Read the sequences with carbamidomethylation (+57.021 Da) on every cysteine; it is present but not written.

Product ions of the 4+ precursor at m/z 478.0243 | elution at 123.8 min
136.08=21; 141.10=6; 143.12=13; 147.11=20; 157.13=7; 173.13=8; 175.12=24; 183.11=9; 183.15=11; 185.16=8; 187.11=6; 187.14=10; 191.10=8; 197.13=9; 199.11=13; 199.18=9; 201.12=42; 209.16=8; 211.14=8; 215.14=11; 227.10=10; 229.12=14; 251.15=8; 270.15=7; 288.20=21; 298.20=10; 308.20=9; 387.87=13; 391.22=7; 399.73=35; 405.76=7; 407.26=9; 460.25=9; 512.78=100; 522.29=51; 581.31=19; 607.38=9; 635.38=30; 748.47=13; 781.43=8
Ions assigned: 512.78: y8 2+ | 522.29: b5 | 201.12: internal DL-CO | 399.73: y6 2+ | 635.38: b6 | 175.12: y1 | 288.20: y2 | 581.31: y9 2+ | 229.12: internal DL | 199.11: internal PE-CO | 748.47: b7 | 387.87: y9 3+ | 227.10: internal PE | 607.38: a6 | 407.26: b4 | 308.20: b3 | 781.43: y6-NH3 | 209.16: a2 | 251.15: internal LH | 391.22: y6-NH3 2+
Best hit: (+26)-PLAVDLLHPEPQREIR (good, 85%)
Modifications: an acetaldehyde adduct on the N-terminus | Precursor mass error: +5.2 ppm | Matched intensity: 69% | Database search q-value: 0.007 | Protein's organism: Caenorhabditis elegans | Observed mass: 1908.068 Da | Order taken from the database: P1-A3, P9-E10, P11-E14

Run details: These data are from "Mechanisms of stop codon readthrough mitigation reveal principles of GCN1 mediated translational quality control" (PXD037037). The study covers Caenorhabditis elegans and Homo sapiens. Protease for the digest: trypsin. Tandem mass spectra were obtained on Q Exactive HF by means of HCD fragmentation.